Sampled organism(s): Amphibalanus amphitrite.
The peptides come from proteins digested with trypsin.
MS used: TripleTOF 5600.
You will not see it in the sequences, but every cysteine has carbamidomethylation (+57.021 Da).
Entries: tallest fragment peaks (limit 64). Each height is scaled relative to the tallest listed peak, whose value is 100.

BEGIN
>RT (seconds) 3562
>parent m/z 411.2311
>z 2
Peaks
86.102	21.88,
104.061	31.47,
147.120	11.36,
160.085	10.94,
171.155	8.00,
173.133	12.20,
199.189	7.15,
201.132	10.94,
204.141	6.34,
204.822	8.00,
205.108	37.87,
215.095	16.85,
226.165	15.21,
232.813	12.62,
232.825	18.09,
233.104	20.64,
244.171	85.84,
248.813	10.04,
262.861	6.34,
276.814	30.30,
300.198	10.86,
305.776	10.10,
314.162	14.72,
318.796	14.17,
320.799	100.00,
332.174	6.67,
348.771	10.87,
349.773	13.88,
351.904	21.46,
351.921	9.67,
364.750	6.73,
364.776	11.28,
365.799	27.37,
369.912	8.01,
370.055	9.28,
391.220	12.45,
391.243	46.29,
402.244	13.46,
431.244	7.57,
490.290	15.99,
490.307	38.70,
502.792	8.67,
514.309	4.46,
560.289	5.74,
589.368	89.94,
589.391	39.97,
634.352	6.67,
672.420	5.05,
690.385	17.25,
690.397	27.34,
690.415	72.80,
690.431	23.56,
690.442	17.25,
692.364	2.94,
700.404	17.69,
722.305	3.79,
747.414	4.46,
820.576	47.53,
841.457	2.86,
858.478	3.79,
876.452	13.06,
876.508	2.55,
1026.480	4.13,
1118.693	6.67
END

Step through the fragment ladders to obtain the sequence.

Converting the precursor at m/z 411.2311 (2+) to neutral mass gives 820.448 Da.

y series, read from the C-terminus, starting from water plus a proton (19.018):
y1 147.120: +128.102 = K
y2 244.171: +97.051 = P
y3 391.243: +147.072 = F
y4 490.307: +99.064 = V
y5 589.368: +99.061 = V
y6 690.415: +101.047 = T
Delta (MH+ - last y): 131.04 = M

b-ion series, N-terminus onward, starting at 1.007 (a proton):
b2 233.104: +232.097 = tentatively M + T, order unknown
b3 332.174: +99.070 = V
b4 431.244: +99.070 = V
Last b ion to whole peptide (MH+, less water): 372.20 = unidentified residues

The sequence assigned to this spectrum is MTVVFPK, and its computed mass is 820.452 Da.

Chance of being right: 99%
Assigned peaks:
y1: 147.12
y2: 244.17
y3: 391.24
y4: 490.31
y5: 589.37
y6: 690.42
b2: 233.10
b3: 332.17
b4: 431.24
y2-H2O: 226.17
y6-H2O: 672.42
b2-H2O: 215.10
b3-H2O: 314.16
b5-H2O: 560.29
a2: 205.11
precursor-H2O++: 402.24
internal TVV: 300.20